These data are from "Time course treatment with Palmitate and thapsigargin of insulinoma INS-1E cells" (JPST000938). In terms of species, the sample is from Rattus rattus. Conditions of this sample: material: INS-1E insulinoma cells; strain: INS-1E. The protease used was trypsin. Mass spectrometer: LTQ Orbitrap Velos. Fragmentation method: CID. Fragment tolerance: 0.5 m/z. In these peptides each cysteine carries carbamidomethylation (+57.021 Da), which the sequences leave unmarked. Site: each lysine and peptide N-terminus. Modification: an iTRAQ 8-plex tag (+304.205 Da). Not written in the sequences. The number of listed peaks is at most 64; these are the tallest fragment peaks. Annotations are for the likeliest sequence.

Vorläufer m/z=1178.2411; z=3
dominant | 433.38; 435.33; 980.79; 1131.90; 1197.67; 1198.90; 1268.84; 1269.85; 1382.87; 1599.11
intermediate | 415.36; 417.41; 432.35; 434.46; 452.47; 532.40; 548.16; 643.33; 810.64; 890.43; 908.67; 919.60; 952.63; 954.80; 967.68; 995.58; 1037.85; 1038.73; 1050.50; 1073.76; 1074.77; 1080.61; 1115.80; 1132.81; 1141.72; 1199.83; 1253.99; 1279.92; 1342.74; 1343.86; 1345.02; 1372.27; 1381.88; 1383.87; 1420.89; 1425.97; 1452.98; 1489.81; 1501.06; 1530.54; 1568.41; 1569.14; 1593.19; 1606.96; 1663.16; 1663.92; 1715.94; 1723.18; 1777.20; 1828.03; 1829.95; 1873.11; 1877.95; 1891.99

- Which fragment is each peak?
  [(433.38, "b1"), (434.46, "b1 M+1"), (532.40, "b2"), (952.63, "b5"), (980.79, "y5"), (1037.85, "y6"), (1080.61, "b6"), (1197.67, "y7"), (1268.84, "y8"), (1342.74, "b8"), (1343.86, "b8 M+1"), (1381.88, "y9"), (1489.81, "b9"), (1501.06, "y22^2"), (1891.99, "b13")]

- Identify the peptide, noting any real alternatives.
  QVM(+15.99)CLQDFFGDDDIFIACGPEKFR
Probability: 0.99
Other candidates: n/a